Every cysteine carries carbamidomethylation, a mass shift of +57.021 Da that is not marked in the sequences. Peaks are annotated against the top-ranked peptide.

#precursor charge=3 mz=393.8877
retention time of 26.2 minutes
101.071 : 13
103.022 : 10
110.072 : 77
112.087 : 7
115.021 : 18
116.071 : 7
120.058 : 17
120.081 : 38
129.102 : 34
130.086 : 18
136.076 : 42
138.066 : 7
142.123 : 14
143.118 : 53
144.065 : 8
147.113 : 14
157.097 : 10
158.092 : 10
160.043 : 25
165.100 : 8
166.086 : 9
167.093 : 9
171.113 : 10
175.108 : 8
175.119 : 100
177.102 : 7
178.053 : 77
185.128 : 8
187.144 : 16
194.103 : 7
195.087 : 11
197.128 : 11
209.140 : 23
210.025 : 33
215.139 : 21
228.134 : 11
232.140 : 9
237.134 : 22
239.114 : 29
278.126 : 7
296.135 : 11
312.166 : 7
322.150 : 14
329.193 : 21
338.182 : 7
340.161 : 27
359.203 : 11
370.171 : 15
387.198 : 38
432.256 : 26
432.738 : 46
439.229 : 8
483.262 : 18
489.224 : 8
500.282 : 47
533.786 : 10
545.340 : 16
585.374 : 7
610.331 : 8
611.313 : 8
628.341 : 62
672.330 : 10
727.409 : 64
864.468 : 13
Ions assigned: 175.12 y1; 387.20 y3; 194.10 y3^2; 500.28 y4; 628.34 y5; 727.41 y6; 864.47 y7; 432.74 y7^2; 483.26 y8^2; 533.79 y9^2; 215.14 b2; 158.09 y1-17; 370.17 y3-17; 610.33 y5-18; 611.31 y5-17; 197.13 b2-18; 187.14 a2; 209.14 HV-28 internal; 228.13 VQ internal; 237.13 HV internal; 239.11 TH internal; 322.15 TTH-18 internal; 338.18 THV internal; 340.16 TTH internal; 439.23 TTHV internal; 101.07 Q immonium; 110.07 H immonium; 112.09 R-17 immonium
Peptide: ITTHVQLPDR, 0.99
Theoretical neutral mass: 1178.6408 Da | Intensity explained: 54% | Backbone bonds with an ion: 8 of 9 | Protein match: VWFA domain-containing protein (BOX15_Mlig022224g1, A0A267GJ37) | Protein's organism: Macrostomum lignano | Observed mass: 1178.641 Da | Order not shown by the fragments: P8-D9

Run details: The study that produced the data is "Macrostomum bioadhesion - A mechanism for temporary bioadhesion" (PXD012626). The biological source of the sample is Macrostomum lignano. Proteins were digested with trypsin. Instrument: Q Exactive; fragmentation: HCD.